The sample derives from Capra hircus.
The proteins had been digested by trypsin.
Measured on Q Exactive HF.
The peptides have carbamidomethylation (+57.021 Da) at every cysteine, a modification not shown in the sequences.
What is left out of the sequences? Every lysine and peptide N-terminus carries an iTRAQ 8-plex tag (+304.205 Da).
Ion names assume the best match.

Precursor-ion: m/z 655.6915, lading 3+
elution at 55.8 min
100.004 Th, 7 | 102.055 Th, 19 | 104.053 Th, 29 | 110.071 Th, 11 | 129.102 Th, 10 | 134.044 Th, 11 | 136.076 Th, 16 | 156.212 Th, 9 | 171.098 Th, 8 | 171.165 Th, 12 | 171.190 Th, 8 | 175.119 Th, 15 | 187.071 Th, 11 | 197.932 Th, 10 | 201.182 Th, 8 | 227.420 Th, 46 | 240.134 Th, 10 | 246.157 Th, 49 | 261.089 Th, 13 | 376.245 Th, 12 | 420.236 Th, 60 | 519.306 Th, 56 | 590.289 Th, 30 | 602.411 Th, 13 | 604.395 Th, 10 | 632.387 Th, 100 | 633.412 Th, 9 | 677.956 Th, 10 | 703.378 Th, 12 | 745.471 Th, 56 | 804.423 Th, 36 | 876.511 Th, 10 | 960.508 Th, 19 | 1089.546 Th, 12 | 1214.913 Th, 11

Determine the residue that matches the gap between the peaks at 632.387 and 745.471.
A difference of 113.084 is observed; it matches leucine or isoleucine (L/I), residue mass 113.084.

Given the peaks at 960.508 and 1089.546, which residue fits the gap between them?
For a gap of 129.038, the match is glutamate (E), with residue mass 129.043.

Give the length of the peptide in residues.
Residue count: 15.

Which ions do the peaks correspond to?
102.055 imm E
104.053 imm M
175.119 y1
187.071 internal EG
246.157 y2
261.089 internal ME
420.236 b1
519.306 b2
590.289 y5
604.395 a3
632.387 b3
703.378 y6
745.471 b4
804.423 y7
876.511 b5
960.508 y9
1089.546 y10

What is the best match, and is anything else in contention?
DVLLMEGVTLTQDAR, 99%

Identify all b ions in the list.
b1, b2, b3, b4 and b5.

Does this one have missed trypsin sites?
No.